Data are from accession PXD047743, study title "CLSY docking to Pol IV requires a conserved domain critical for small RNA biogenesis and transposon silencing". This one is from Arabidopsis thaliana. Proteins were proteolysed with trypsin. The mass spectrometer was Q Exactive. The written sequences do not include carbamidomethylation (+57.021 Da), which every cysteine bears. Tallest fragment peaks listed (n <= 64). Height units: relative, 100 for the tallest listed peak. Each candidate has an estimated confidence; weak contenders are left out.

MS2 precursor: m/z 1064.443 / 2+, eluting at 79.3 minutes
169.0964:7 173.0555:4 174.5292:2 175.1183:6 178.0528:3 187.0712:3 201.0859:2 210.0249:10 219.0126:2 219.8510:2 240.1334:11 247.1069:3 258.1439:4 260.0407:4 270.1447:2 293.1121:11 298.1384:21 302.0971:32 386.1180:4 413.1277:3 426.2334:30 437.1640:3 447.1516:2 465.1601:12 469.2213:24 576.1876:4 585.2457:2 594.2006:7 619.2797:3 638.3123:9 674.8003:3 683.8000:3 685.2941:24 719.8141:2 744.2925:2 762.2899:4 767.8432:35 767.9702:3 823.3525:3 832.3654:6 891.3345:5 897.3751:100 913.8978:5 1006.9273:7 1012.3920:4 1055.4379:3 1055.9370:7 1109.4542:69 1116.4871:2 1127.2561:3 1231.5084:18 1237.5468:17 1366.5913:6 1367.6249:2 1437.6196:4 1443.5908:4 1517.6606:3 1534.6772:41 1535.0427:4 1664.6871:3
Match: DGEYEPAEKPDPDTDYMR, probability 99%
Modifications: none
Monoisotopic mass: 2126.8739 Da
Matched intensity: 91%
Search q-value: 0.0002
Neutral mass: 2126.871 Da
Order taken from the database: P12-D13, T14-D15, Y16-M17
Interpreted peaks:
175.1183 y1 +R
469.2213 y3 +YM
685.2941 y5 +TD
897.3751 y7 +PD
1012.3920 y8 +D
1109.4542 y9 +P
1237.5468 y10 +K
619.2797 y10^2+
1366.5913 y11 +E
683.8000 y11^2+
1437.6196 y12 +A
1534.6772 y13 +P
767.8432 y13^2+
832.3654 y14^2+ +E
913.8978 y15^2+ +Y
1006.9273 y17^2+ +GE
173.0555 b2 +DG
302.0971 b3 +E
465.1601 b4 +Y
594.2006 b5 +E
762.2899 b7 +PA
891.3345 b8 +E
1116.4871 b10 +KP
1231.5084 b11 +D
1443.5908 b13 +PD
1517.6606 y13-NH3
823.3525 y14-H2O^2+
447.1516 b4-H2O
576.1876 b5-H2O
437.1640 a4
1055.4379 precursor-H2O^2+
1055.9370 precursor-NH3^2+
169.0964 internal-PA
187.0712 internal-GE
201.0859 internal-AE
240.1334 internal-EK-H2O
258.1439 internal-EK
293.1121 internal-EY
298.1384 internal-EPA
426.2334 internal-PAEK
638.3123 internal-PAEKPD